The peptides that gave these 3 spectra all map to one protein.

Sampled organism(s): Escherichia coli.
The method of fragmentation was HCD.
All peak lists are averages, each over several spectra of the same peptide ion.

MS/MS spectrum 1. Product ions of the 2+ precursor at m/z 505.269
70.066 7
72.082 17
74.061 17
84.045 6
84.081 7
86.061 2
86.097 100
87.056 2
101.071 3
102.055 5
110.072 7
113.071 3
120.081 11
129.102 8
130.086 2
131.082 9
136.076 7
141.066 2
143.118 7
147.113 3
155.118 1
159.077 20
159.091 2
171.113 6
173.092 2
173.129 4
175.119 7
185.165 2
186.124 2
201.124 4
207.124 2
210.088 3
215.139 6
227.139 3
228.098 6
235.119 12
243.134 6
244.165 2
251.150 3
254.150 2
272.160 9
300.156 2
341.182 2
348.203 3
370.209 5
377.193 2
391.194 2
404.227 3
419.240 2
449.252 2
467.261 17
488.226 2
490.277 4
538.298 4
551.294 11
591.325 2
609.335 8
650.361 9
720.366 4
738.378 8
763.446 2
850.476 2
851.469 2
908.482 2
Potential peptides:
- TGLEAAPHLT - 99%
Marked peaks:
370.209  y3+ +HLT
467.261  y4+ +P
538.298  y5+ +A
609.335  y6+ +A
738.378  y7+ +E
851.469  y8+ +L
908.482  y9+ +G
159.077  b2+ +TG
272.160  b3+ +L
102.055  y1-H2O+
215.139  y2-H2O+
449.252  y4-H2O+
591.325  y6-H2O+
720.366  y7-H2O+
141.066  b2-H2O+
254.150  b3-H2O+
74.061  a1+
131.082  a2+
244.165  a3+
143.118  GL-CO internal
171.113  GL internal
207.124  PH-CO internal
235.119  PH internal
243.134  LE internal
251.150  HL internal
300.156  GLE internal
348.203  PHL internal
377.193  AAPH internal
419.240  APHL internal
70.066  imm. P
84.045  imm. E-H2O
86.097  imm. L/I
110.072  imm. H

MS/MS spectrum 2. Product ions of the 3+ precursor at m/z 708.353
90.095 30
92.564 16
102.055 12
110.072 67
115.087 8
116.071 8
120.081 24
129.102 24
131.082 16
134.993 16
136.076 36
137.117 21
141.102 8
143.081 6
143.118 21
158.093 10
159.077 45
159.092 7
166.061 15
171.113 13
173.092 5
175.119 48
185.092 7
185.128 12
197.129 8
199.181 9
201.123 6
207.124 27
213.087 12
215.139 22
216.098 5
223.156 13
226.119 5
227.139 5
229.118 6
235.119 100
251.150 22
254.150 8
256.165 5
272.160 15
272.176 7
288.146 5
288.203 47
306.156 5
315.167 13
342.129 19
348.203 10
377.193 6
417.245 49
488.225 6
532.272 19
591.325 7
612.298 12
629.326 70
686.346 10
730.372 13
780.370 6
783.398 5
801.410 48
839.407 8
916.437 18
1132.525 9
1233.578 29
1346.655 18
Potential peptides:
- TGLEAAPHLTCIDATPDELR - 99%
Marked peaks:
175.119  y1+ +R
288.203  y2+ +L
417.245  y3+ +E
532.272  y4+ +D
629.326  y5+ +P
315.167  y5++
730.372  y6+ +T
801.410  y7+ +A
916.437  y8+ +D
1132.525  y10+ +CI
1233.578  y11+ +T
1346.655  y12+ +L
159.077  b2+ +TG
272.160  b3+ +L
158.093  y1-NH3+
612.298  y5-NH3+
783.398  y7-H2O+
254.150  b3-H2O+
131.082  a2+
115.087  AA-CO internal
143.081  AA internal
143.118  GL-CO internal
171.113  GL internal
173.092  AT internal
185.092  PD-CO internal
197.129  LT-H2O internal
201.123  ID-CO internal
207.124  PH-CO internal
213.087  PD internal
215.139  LT internal
223.156  HL-CO internal
229.118  ID internal
235.119  PH internal
251.150  HL internal
306.156  APH internal
342.129  PDE internal
348.203  PHL internal
377.193  AAPH internal
102.055  imm. E
110.072  imm. H

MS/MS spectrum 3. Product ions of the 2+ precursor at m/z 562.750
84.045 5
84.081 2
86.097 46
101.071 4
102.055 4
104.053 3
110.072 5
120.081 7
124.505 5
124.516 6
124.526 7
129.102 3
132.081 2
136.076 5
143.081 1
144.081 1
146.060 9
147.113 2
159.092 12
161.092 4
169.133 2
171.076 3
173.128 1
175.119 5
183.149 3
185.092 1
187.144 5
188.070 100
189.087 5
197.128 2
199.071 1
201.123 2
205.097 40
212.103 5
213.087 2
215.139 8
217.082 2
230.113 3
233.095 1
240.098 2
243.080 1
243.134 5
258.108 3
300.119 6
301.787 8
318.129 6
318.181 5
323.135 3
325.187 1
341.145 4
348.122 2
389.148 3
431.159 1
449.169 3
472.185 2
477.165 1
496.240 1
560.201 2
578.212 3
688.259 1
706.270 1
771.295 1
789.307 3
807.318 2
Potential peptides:
- TSEMEQTLW - 99%
Marked peaks:
205.097  y1+ +W
318.181  y2+ +L
189.087  b2+ +TS
318.129  b3+ +E
449.169  b4+ +M
578.212  b5+ +E
706.270  b6+ +Q
807.318  b7+ +T
171.076  b2-H2O+
300.119  b3-H2O+
431.159  b4-H2O+
560.201  b5-H2O+
688.259  b6-H2O+
789.307  b7-H2O+
161.092  a2+
348.122  SEM internal
389.148  MEQ internal
477.165  SEME internal
84.045  imm. E-H2O
86.097  imm. L/I
101.071  imm. Q
102.055  imm. E
104.053  imm. M
159.092  imm. W

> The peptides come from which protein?
5,10-methylenetetrahydrofolate reductase (metF, P0AEZ1).

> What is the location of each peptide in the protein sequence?
TSEMEQTLW (34-42), TGLEAAPHLT (81-90), TGLEAAPHLTCIDATPDELR (81-100).

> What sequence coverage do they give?
Sequence coverage: 29/296 residues, 10%.